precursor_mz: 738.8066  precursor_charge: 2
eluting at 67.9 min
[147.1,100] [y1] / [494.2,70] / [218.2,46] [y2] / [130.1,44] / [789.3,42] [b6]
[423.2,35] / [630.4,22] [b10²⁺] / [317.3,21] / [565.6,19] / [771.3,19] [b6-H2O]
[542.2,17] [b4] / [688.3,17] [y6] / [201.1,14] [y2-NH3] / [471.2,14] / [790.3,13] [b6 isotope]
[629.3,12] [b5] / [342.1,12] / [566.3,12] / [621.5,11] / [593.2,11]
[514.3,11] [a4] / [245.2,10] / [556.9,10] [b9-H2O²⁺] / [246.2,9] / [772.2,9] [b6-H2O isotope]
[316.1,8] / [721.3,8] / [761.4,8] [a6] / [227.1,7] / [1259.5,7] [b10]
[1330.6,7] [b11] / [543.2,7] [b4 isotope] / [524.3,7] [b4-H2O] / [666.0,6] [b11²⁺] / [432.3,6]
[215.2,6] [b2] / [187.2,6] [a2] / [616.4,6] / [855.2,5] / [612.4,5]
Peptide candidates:
1. LTW[Trp->Kynurenin]HSC[Carbamidomethyl]PEDEAQ [0.90]
PTMs: oxidation to kynurenine on W3 and carbamidomethylation on C6; Calculated mass: 1475.5987 Da; Precursor mass error: -0.0 ppm; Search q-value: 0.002; Protein match: Chromobox protein homolog 3 (Cbx3, P23198); Position in protein: 172-183

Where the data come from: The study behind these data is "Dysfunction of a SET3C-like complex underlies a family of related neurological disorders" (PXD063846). The sample was taken from Mus musculus. Peptides were produced with trypsin as the protease. Fragmentation by HCD. Expect fragment mass errors of up to 0.5 m/z.